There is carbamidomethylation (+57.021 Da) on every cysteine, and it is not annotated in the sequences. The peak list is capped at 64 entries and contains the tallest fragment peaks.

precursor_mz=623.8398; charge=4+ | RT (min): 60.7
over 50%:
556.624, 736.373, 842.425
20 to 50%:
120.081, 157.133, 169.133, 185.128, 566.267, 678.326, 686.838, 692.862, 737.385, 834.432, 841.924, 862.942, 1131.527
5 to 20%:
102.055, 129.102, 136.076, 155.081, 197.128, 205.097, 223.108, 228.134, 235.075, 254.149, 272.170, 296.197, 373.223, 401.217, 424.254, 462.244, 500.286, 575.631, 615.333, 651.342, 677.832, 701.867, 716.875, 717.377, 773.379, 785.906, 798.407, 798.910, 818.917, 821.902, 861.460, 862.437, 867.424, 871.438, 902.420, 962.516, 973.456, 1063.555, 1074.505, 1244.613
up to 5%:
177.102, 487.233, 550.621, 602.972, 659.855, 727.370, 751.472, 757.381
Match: LGVAVTPLVEEPGDTQRPVDKSGK
Confidence in the match: toss-up
Also possible: none close
Precursor neutral mass: 2491.330 Da
Identified fragments:
692.862  y13++
129.102  y1-H2O
651.342  y18+++
821.902  y15++
862.437  y16-H2O++
462.244  y13+++
102.055  imm. E
871.438  y16++
757.381  y14++
751.472  b8
Further peaks fit a co-eluting peptide: FGPVVQIGTAEDEEKPR/3 at m/z 624.66, with b2 205.097, y2 272.170, b4 401.217, b5 500.286, y6 773.379, y7 902.420, y8 973.456, y9 1074.505, y10 1131.527, y11 1244.613

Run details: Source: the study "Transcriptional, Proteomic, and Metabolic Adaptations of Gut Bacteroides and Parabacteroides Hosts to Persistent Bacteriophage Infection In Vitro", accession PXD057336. Proteins were digested with trypsin. The instrument in this experiment was Orbitrap Exploris 480; ions were fragmented by HCD.